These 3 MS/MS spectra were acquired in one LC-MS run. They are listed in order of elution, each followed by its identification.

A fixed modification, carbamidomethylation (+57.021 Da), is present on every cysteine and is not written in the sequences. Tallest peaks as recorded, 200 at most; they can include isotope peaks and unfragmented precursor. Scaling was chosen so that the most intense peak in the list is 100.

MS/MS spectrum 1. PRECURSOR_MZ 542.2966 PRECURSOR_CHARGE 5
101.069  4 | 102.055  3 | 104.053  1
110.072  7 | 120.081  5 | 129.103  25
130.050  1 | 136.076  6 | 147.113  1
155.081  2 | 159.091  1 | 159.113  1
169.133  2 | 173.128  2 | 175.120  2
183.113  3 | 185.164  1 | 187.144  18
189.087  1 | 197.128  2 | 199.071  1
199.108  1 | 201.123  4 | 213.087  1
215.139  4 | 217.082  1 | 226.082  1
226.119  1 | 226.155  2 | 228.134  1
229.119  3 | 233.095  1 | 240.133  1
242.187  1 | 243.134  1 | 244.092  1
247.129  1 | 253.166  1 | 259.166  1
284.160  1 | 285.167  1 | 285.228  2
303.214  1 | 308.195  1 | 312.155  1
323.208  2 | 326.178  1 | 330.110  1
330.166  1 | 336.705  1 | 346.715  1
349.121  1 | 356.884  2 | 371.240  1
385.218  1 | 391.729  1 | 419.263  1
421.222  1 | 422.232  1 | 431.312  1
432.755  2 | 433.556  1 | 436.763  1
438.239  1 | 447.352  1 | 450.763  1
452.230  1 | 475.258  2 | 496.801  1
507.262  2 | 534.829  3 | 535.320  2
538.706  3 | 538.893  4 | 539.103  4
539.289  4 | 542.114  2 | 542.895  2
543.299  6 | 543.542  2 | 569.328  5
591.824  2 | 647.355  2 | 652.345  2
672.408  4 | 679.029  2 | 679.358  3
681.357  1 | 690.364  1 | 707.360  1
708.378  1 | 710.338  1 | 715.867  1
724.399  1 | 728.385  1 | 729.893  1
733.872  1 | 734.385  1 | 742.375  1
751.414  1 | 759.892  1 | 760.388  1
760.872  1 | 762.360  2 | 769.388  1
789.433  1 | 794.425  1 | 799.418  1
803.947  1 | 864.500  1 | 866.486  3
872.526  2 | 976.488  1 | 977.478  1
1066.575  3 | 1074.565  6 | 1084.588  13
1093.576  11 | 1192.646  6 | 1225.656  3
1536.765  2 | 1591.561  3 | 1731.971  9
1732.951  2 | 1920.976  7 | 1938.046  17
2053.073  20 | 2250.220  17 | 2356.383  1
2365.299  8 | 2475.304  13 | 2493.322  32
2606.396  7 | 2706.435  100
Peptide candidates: {"TLENPQRHPGWQGTLKATNFKKR": "90%"}
Matched intensity: 27%
Order not fixed by the main ion series: E3-N4, P5-H8, P9-L15, A17-T18, N19-F20
What each peak is: 102.06 is E immonium; 110.07 is H immonium; 120.08 is F immonium; 159.09 is W immonium; 175.12 is y1; 187.14 is a2; 197.13 is b2-H2O; 215.14 is b2; 303.21 is y2; 346.72 is y5++; 431.31 is y3; 432.76 is y7++; 496.80 is y8++; 538.89 is precursor-NH3^5; 742.38 is b13-H2O++; 864.50 is y7; 866.49 is y15++; 976.49 is b8; 1731.97 is y15; 2250.22 is y19; 2475.30 is y21-H2O; 2493.32 is y21; 2606.40 is y22

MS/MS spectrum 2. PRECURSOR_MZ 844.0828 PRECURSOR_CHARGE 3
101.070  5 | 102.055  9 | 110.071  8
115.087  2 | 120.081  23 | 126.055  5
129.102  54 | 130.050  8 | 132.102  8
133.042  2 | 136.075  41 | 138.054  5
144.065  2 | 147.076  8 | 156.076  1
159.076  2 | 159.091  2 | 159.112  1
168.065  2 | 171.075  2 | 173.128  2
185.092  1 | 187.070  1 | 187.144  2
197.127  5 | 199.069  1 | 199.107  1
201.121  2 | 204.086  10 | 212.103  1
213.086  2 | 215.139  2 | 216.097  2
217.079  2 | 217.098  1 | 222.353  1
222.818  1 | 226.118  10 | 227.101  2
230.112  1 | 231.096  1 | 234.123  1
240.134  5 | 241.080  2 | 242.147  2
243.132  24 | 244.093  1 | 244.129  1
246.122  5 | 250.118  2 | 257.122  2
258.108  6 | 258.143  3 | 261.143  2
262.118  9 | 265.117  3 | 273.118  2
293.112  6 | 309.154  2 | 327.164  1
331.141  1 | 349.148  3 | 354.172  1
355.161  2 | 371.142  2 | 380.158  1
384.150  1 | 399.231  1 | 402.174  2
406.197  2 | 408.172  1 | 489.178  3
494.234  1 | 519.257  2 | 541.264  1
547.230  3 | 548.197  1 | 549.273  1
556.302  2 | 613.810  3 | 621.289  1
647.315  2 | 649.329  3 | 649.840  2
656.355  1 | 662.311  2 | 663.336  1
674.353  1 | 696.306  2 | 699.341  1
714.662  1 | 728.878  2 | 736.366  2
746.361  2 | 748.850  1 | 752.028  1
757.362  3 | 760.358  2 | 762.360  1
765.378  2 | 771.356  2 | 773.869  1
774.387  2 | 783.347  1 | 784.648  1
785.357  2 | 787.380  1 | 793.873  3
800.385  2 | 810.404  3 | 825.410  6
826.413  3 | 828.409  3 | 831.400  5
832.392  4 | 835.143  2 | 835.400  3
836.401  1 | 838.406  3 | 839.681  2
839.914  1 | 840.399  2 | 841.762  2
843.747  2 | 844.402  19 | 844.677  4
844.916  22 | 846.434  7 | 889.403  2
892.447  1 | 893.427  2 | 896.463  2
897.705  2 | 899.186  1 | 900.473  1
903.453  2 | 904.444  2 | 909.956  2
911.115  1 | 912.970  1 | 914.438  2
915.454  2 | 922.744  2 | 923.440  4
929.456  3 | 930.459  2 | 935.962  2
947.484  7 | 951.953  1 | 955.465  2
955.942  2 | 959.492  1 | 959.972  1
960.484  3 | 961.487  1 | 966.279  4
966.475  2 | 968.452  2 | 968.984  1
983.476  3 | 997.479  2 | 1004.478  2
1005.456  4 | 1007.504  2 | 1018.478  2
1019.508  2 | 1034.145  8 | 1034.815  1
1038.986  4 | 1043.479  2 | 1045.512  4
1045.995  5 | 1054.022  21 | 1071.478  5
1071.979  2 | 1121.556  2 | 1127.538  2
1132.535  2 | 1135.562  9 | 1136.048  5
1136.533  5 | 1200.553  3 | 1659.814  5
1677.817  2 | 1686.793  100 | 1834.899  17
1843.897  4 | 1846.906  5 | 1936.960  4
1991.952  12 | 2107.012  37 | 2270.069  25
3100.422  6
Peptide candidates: {"FNSAVQKATPGAQRYSQTGNYEL": "90%"}
Matched intensity: 34%
Order not fixed by the main ion series: F1-N2, A4-V5, K7-A8, P10-R14, S16-Q17, T18-N20
What each peak is: 101.07 is Q immonium; 102.06 is E immonium; 120.08 is F immonium; 132.10 is y1; 136.08 is Y immonium; 226.12 is int(PGA); 234.12 is a2; 240.13 is int(SAV-H2O); 243.13 is y2-H2O; 257.12 is int(GAQ); 258.14 is int(SAV); 261.14 is y2; 262.12 is b2; 273.12 is int(NSA); 327.16 is int(ATPG); 331.14 is b3-H2O; 349.15 is b3; 354.17 is int(PGAQ); 402.17 is b4-H2O; 406.20 is y3-H2O; 519.26 is b5; 647.32 is b6; 696.31 is y6; 728.88 is b14++; 810.40 is b15++; 838.41 is precursor-NH3+++; 846.43 is b8; 947.48 is b9; 959.49 is b18-H2O++; 959.97 is b18-NH3++; 997.48 is y18-H2O++; 1045.51 is b20-NH3++; 1054.02 is b20++; 1135.56 is b21++; 1834.90 is b17; 2107.01 is b20; 2270.07 is b21

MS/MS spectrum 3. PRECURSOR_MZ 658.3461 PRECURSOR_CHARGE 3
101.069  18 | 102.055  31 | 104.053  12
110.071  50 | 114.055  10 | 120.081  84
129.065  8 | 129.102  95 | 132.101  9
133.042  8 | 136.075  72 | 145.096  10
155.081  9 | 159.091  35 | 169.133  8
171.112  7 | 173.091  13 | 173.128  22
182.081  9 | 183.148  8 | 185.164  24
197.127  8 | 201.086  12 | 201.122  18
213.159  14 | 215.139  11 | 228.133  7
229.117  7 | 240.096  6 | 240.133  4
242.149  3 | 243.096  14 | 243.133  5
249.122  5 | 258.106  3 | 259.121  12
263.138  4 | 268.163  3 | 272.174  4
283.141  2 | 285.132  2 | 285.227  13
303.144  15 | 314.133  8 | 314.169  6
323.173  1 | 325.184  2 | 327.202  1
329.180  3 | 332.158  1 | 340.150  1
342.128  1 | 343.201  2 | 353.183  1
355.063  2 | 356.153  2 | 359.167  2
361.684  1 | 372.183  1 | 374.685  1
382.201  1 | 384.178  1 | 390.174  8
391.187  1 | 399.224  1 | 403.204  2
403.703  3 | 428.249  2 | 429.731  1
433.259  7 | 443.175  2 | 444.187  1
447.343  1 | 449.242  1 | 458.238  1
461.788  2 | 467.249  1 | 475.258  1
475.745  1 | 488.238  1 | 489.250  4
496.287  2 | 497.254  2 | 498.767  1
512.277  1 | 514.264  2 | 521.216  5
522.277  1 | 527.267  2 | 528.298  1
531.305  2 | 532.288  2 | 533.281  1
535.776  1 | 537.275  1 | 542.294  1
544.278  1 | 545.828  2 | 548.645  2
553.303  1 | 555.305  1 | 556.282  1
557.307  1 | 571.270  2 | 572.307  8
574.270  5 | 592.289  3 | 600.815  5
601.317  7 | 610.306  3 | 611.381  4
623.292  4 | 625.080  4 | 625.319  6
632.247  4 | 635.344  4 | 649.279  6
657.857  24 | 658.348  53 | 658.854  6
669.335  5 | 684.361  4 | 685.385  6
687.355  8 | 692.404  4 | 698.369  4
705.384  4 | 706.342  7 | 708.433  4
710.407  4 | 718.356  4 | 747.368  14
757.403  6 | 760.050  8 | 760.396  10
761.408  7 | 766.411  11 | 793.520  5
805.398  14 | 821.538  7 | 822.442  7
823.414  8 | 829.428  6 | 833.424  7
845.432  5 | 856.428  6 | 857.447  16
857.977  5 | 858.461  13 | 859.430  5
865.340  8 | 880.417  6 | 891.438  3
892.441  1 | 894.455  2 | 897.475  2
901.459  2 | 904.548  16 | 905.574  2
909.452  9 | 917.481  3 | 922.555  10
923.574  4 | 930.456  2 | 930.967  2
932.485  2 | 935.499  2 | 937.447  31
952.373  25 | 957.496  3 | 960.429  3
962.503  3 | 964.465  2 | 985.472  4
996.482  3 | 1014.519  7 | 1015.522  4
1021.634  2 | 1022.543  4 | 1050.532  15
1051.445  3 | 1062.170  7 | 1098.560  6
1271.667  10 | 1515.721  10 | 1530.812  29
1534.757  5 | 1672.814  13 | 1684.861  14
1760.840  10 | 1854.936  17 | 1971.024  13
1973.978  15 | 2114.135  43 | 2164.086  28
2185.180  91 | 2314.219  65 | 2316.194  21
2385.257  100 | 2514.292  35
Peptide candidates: {"IVLREPITVSSEQMSHF": "99%"}
Matched intensity: 19%
Order not fixed by the main ion series: L3-E5, S11-E12, H16-F17
What each peak is: 101.07 is Q immonium; 102.06 is E immonium; 104.05 is M immonium; 110.07 is H immonium; 120.08 is F immonium; 185.16 is a2; 213.16 is b2; 285.13 is y2-H2O; 303.14 is y2; 390.17 is y3; 461.79 is b8++; 521.22 is y4; 545.83 is b10-H2O++; 611.38 is b5; 632.25 is y5-NH3; 649.28 is y5; 708.43 is b6; 793.52 is a7; 821.54 is b7; 865.34 is y7; 904.55 is b8-H2O; 922.56 is b8; 930.46 is y16++; 952.37 is y8; 1021.63 is b9; 1051.45 is y9; 1760.84 is y15

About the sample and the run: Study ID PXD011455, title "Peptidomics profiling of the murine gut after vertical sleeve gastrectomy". Sample origin: Mus musculus. Recorded for this sample: extract: 80% acetonitrile supernatant, HLB solid phase extraction, reduced and alkylated peptides. Sample preparation did not include digestion with a protease. Data acquired on Q Exactive.